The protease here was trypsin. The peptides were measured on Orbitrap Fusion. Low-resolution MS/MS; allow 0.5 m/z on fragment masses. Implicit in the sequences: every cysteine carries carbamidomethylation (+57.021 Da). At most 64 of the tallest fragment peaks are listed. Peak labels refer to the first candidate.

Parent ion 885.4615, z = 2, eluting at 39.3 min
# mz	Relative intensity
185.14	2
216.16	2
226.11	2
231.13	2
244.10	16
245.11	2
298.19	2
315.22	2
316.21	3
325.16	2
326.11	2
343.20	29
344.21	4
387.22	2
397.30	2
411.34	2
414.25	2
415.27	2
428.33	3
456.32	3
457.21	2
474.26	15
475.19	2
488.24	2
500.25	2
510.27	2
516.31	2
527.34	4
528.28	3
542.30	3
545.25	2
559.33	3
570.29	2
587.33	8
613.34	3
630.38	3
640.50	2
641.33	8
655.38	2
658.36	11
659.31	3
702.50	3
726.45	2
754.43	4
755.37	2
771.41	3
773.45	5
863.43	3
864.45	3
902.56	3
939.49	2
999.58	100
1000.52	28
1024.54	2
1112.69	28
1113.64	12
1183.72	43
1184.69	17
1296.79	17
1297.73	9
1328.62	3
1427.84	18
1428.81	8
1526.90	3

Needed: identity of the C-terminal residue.
Arginine, i.e. R.

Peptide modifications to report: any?
Negative.

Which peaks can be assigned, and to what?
[(516.31, "y4"), (702.50, "y6"), (773.45, "y7"), (902.56, "y8"), (999.58, "y9"), (1112.69, "y10"), (1183.72, "y11"), (1296.79, "y12"), (1427.84, "y13"), (1526.90, "y14"), (244.10, "b2"), (343.20, "b3"), (474.26, "b4"), (587.33, "b5"), (658.36, "b6"), (771.41, "b7"), (226.11, "b2-18"), (325.16, "b3-18"), (456.32, "b4-18"), (570.29, "b5-17"), (641.33, "b6-17"), (754.43, "b7-17"), (216.16, "a2"), (315.22, "a3"), (559.33, "a5"), (630.38, "a6"), (475.19, "b4 M+1"), (659.31, "b6 M+1"), (1000.52, "y9 M+1"), (1113.64, "y10 M+1"), (1184.69, "y11 M+1"), (1297.73, "y12 M+1"), (1428.81, "y13 M+1")]

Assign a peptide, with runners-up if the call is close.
{"NEVMIALPEAGEELVR": 0.99}